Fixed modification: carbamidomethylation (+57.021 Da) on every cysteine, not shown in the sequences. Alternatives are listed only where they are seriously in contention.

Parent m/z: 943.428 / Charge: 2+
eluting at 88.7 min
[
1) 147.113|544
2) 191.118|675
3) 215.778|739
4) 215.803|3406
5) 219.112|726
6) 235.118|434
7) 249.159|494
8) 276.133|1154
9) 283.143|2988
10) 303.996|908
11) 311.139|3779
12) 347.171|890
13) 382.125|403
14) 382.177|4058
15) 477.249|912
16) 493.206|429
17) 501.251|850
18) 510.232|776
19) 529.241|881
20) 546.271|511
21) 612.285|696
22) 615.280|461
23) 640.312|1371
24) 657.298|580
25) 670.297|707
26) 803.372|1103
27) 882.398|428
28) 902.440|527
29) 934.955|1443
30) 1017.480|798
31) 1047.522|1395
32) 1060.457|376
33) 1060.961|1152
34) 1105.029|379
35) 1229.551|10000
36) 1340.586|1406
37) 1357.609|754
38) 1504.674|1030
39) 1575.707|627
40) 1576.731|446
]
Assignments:
- y1 +K, 147.113
- y4 +CGI, 477.249
- y5 +Y, 640.312
- y6 +Y, 803.372
- y7 +V, 902.440
- y8 +D, 1017.480
- y10 +PD, 1229.551
- y10^2, 615.280
- y11 +Q, 1357.609
- y12 +F, 1504.674
- y13 +A, 1575.707
- b2 +YF, 311.139
- b3 +A, 382.177
- b4 +F, 529.241
- b5 +Q, 657.298
- y11-NH3, 1340.586
- y11-H2O^2, 670.297
- a2, 283.143
- a4, 501.251
- internal FA-CO, 191.118
- internal FA, 219.112
- internal FQ, 276.133
- internal AFQ, 347.171
Candidate sequences:
#1 YFAFQPDDVYYCGIK: 99%
Chemical formula: C90H120N18O25S
Cleavages seen: 10 of 14
Precursor neutral mass: 1884.841 Da

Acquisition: Sample organism: Bos taurus. Testis tissue homogenized, digested with PreOmics iST kit; label-free DDA on Q Exactive HF-X with M-Class UPLC, C18 column, 85 min gradient. Recorded for this sample: material: testes parenchyma. enzyme=trypsin. Fragmentation technique: HCD.